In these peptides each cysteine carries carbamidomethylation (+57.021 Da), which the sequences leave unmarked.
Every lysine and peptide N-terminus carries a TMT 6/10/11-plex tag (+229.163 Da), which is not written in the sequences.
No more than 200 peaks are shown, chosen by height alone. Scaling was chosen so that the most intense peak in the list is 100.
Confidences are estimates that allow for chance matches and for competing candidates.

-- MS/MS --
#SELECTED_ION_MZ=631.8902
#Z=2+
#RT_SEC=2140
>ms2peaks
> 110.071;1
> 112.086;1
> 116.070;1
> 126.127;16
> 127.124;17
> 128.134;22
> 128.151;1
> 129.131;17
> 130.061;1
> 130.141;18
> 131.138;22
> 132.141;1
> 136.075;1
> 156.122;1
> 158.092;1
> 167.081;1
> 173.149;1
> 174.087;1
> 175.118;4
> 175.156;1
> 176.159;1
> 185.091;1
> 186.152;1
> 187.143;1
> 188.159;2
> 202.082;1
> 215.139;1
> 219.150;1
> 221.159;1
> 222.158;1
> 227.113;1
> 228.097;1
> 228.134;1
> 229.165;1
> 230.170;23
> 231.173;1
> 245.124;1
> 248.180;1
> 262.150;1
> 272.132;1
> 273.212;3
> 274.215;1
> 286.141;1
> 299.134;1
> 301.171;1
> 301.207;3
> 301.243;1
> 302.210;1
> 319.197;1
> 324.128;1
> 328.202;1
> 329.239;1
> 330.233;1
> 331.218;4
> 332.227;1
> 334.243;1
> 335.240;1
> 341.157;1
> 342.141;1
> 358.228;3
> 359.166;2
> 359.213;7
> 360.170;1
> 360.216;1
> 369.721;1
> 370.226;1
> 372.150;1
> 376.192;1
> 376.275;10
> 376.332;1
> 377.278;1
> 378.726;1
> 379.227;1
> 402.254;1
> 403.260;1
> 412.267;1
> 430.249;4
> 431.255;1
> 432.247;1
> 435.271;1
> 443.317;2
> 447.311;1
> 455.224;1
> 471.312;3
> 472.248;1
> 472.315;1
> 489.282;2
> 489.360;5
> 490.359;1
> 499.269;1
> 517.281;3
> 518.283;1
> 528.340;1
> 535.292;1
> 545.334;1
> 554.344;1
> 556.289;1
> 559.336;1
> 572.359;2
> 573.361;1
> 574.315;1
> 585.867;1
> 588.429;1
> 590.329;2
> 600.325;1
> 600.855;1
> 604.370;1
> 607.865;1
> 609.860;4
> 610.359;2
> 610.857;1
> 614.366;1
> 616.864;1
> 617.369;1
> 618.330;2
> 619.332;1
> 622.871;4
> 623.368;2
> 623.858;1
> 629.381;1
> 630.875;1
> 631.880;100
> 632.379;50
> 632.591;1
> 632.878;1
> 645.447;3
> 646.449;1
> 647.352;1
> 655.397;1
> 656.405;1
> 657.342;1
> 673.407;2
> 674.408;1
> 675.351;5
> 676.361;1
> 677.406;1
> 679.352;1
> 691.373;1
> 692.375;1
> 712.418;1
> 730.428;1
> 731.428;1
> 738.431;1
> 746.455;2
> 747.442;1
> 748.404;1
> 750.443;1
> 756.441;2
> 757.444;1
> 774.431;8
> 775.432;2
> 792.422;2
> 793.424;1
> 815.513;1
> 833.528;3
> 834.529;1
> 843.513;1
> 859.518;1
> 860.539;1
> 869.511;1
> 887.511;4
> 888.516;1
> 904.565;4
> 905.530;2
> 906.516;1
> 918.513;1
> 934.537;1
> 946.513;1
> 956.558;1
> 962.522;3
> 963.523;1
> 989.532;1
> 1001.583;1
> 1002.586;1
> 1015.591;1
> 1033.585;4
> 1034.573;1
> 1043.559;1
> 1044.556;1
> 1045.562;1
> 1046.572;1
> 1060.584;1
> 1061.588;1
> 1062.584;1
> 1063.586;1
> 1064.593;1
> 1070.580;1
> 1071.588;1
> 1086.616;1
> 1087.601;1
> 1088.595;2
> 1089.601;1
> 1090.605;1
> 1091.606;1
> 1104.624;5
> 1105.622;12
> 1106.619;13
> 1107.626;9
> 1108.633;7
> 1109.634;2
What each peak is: 376.28: y1 | 489.36: y2 | 588.43: y3 | 645.45: y4 | 833.53: y6 | 904.57: y7 | 359.21: b1 | 430.25: b2 | 517.28: b3 | 618.33: b4 | 675.35: b5 | 887.51: b7 | 815.51: y6-H2O | 499.27: b3-H2O | 600.33: b4-H2O | 657.34: b5-H2O | 331.22: a1 | 402.25: a2 | 489.28: a3 | 647.35: a5 | 230.17: whole tag | 126.13: tag reporter | 127.12: tag reporter | 128.13: tag reporter | 129.13: tag reporter | 130.14: tag reporter | 131.14: tag reporter | 132.14: tag reporter isotope | 231.17: whole tag isotope | 360.22: b1 isotope | 377.28: y1 isotope | 403.26: a2 isotope | 431.26: b2 isotope | 490.36: y2 isotope | 518.28: b3 isotope | 619.33: b4 isotope | 646.45: y4 isotope | 834.53: y6 isotope | 888.52: b7 isotope
Sequence: EASTGVLK
Match confidence: 0.99
Modifications: only the fixed ones | Elemental formula: C50[13C]8H101N11[15N]2O17 | Calculated mass: 1261.7647 Da | Precursor error: +0.9 ppm | Explained intensity: 38% | Residues whose order the peaks leave open: none

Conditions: The study covers Homo sapiens and Mus musculus. Sample details: method: TMT isobaric labelling, high pH reversed-phase fractionation, nanoLC-MS/MS DDA; fraction: fraction 11. Digestion of the proteins employed trypsin. Method used for fragmentation: HCD.